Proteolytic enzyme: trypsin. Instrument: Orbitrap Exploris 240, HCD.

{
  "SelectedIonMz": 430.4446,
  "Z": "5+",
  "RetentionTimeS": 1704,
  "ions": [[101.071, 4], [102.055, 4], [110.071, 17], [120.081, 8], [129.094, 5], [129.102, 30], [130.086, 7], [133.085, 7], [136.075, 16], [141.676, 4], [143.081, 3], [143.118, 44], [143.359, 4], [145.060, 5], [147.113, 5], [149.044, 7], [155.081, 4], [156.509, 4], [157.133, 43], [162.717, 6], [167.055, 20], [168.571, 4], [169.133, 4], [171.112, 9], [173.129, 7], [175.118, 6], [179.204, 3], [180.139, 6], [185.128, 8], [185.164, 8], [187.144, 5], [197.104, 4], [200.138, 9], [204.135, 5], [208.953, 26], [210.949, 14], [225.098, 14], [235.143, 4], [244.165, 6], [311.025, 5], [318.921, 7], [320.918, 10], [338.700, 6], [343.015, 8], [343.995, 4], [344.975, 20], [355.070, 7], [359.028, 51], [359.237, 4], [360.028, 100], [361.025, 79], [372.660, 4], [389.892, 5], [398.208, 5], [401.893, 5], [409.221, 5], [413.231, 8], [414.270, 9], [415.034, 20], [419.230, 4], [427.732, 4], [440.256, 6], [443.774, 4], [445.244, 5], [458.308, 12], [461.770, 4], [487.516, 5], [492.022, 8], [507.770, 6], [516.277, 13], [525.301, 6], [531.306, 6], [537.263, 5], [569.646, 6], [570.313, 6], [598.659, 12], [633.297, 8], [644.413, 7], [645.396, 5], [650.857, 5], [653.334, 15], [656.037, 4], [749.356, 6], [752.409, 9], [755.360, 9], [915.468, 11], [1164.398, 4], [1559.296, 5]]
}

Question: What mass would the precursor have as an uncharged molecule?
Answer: Neutral mass = 5 × (m/z − 1.00728) = 2147.187 Da.

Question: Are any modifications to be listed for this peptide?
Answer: None.

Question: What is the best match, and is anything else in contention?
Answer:
1. ALGISHAKDKLVYVHTNGPK: 99%

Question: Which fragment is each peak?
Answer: 110.071: Imm-H; 129.102: y1-H2O; 130.086: y1-NH3; 136.075: Imm-Y; 147.113: y1; 157.133: a2; 185.128: b2; 244.165: y2; 398.208: y4-NH3; 507.770: y9^2+; 516.277: y5; 569.646: y15^3+; 598.659: y16^3+; 653.334: y6; 752.409: y7; 915.468: y8

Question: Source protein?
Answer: ATP-dependent RNA helicase DHX30 (DHX30, Q7L2E3), residues 64 to 83.

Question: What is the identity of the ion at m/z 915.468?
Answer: m/z 915.468, ion y8, the last 8 residues (YVHTNGPK), charge 1+.